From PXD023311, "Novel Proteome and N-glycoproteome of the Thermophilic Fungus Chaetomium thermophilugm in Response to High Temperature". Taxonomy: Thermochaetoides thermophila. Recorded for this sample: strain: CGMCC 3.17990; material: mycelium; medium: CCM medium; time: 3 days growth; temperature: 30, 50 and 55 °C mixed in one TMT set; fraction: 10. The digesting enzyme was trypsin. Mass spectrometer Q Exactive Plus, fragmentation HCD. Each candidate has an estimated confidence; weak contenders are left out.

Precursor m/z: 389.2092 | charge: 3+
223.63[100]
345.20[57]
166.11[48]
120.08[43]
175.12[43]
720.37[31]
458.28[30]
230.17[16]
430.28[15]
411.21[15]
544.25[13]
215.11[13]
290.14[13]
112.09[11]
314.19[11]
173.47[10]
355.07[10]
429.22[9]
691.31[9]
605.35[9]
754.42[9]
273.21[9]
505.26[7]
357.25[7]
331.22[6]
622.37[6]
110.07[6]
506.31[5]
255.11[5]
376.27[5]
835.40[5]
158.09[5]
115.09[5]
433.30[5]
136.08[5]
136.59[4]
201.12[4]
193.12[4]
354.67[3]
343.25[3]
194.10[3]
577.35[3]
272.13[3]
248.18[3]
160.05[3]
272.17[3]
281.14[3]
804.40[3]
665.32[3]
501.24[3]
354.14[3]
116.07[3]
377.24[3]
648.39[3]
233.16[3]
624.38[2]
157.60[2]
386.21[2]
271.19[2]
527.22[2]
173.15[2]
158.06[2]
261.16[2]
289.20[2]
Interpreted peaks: 175.12 [y1 +R]; 331.22 [y2 +R]; 166.11 [y2 2+]; 223.63 [y3 2+ +D]; 281.14 [y4 2+ +D]; 354.67 [y5 2+ +F]; 411.21 [y6 2+ +L]; 345.20 [b1 +(tmt)-D]; 458.28 [b2 +L]; 605.35 [b3 +F]; 720.37 [b4 +D]; 835.40 [b5 +D]; 158.09 [y1-NH3]; 314.19 [y2-NH3]; 157.60 [y2-NH3 2+]; 429.22 [y3-NH3]; 215.11 [y3-NH3 2+]; 544.25 [y4-NH3]; 272.13 [y4-H2O 2+]; 691.31 [y5-NH3]; 804.40 [y6-NH3]; 430.28 [a2]; 577.35 [a3]; 233.16 [int. LF-CO]; 261.16 [int. LF]; 112.09 [R-NH3 immonium]; 120.08 [F immonium]; 230.17 [cleaved tag]
First choice: (tmt)-DLFDDRR
How sure: very high
Formula: C47[13C]4H81N14[15N]O16
Monoisotopic mass: 1164.6090 Da
Error: -2.8 ppm
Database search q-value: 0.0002
Source protein: Splicing factor U2AF subunit (CTHT_0003520, G0RZM8)
Protein positions: 144-150
Taxon: Chaetomium thermophilum
Precursor neutral mass: 1164.606 Da
Order not shown by the fragments: none